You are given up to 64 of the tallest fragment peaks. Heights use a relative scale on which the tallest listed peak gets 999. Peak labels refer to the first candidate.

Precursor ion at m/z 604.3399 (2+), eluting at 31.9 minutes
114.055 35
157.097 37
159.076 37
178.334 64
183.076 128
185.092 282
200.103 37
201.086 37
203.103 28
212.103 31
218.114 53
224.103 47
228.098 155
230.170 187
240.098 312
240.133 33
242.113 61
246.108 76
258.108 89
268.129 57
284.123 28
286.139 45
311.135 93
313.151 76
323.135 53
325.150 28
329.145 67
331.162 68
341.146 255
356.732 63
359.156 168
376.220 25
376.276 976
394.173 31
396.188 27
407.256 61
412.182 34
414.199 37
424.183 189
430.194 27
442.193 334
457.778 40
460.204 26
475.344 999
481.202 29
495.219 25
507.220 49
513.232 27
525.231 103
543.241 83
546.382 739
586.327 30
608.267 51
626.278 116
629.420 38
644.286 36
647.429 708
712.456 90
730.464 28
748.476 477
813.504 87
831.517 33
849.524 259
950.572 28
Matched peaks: 475.344 [y2], 376.276 [y1], 546.382 [y3], 647.429 [y4], 748.476 [y5], 442.193 [b5-H2O], 240.098 [b3-H2O], 185.092 [internal TT-H2O], 849.524 [y6], 341.146 [b4-H2O], 230.170 [intact tag], 359.156 [b4], 228.098 [internal SGT-H2O], 183.076 [b2-H2O], 258.108 [b3], 543.241 [b6-H2O], 246.108 [internal SGT], 331.162 [a4], 629.420 [y4-H2O], 159.076 [internal GT], 201.086 [b2], 644.286 [b7-H2O], 114.055 [b1], 831.517 [y6-H2O], 730.464 [y5-H2O], 950.572 [y7], 203.103 [internal TT], 460.204 [b5]
Best match: [Acetyl]-ASGTTTTAVK[TMT6plex]
Estimated probability: 99%
Alternative assignments: none in contention
Modified residues: acetylation on the N-terminus and a TMT 6/10/11-plex tag on K10 | Chemical formula: C48[13C]4H91N12[15N]O19 | Mass error: -0.5 ppm | Matched intensity: 77% | Bond coverage: 9 of 9 | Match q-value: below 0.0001 | Protein's organism: Homo sapiens | Order not fixed by the main ion series: none

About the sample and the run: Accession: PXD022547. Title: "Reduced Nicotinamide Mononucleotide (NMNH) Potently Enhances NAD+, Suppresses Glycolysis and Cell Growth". Sampled organism(s): Homo sapiens. Conditions of this sample: material: cultured cells. Cleaved with trypsin. Fragment spectra were generated by HCD and measured on Orbitrap Fusion Lumos.